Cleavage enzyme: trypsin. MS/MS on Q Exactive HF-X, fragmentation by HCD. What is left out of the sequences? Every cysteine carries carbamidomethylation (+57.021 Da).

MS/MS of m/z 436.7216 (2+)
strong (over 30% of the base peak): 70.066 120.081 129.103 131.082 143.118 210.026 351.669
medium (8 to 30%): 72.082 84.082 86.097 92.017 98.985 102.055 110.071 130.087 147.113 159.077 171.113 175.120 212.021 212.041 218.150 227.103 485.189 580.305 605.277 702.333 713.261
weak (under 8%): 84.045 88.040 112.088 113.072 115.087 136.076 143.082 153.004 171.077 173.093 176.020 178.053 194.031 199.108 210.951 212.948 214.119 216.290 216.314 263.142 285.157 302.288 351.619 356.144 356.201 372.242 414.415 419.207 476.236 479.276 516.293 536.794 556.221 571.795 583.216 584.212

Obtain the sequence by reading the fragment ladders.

Charge 2+ and m/z 436.7216 put the neutral mass of the precursor at 871.429 Da.

We read the y series from the C-terminus, starting from water plus a proton (19.018):
y1 147.113: +128.095 = K
y2 218.150: +71.037 = A
y4 476.236: +258.086 = possibly E + E
y5 605.277: +129.041 = E
y6 702.333: +97.056 = P
Whole peptide (MH+) minus the last y ion: 170.10 = a gap, perhaps A + V, or G + L/I

What the steps support is (170.10 Da)PE(258.086 Da)AK; they leave the rest open.

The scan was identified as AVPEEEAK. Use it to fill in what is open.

170.10 Da is AV, whose residues add up to 170.106.
258.086 Da is EE, whose residues add up to 258.085.
The peptide's calculated mass is 871.429 Da.

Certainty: 0.98
Labelled peaks: 147.113: y1, 218.150: y2, 476.236: y4, 605.277: y5, 702.333: y6, 351.669: y6++, 171.113: b2, 129.103: y1-H2O, 130.087: y1-NH3, 143.118: a2, 356.144: internal-PEE, 485.189: internal-PEEE, 556.221: internal-PEEEA, 70.066: imm P, 72.082: imm V, 84.045: imm E-H2O, 84.082: imm K-NH3, 102.055: imm E